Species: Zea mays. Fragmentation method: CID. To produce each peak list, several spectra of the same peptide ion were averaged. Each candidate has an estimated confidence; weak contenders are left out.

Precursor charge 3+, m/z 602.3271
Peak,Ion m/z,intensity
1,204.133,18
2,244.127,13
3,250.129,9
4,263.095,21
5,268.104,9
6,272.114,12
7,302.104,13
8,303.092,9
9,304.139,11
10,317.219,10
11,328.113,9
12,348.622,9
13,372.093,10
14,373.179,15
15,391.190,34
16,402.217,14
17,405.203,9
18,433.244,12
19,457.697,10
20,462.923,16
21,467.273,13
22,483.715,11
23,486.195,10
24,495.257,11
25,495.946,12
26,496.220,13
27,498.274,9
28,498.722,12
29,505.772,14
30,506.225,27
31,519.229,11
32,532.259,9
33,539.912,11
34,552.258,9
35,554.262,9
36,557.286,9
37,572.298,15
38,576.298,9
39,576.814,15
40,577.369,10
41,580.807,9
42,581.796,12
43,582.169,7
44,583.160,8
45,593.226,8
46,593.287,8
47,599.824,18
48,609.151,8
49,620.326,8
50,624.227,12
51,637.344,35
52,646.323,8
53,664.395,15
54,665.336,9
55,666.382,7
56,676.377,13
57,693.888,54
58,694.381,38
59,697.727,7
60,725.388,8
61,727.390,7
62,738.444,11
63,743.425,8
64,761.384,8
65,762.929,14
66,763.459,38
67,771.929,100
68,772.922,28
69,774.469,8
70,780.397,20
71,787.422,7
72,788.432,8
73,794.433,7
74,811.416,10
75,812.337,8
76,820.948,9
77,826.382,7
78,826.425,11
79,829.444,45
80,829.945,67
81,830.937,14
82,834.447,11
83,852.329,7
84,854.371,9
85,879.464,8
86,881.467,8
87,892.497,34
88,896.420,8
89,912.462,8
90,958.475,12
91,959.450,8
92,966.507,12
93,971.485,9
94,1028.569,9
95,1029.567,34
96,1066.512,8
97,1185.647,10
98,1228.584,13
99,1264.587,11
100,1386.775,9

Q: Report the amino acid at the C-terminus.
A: It is lysine (K).

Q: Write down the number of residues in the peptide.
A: Length: 16 residues.

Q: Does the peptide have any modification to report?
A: No, none.

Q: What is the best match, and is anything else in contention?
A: FDGVLLMHEVSFLIGK
Assignment confidence: secure, 99%

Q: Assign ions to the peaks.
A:
y2: 204.133
b2: 263.095
b3-H2O: 302.104
y3: 317.219
y13³⁺: 495.946
b5: 532.259
y10-NH3²⁺: 572.298
y5: 577.369
y10²⁺: 580.807
y11²⁺: 637.344
y6: 664.395
y12²⁺: 693.888
y12²⁺+i: 694.381
y13²⁺: 743.425
y14-H2O²⁺: 762.929
y7: 763.459
y14²⁺: 771.929
y15²⁺: 829.444
b15²⁺: 829.945
y8: 892.497
y9: 1029.567
b11: 1228.584
y12: 1386.775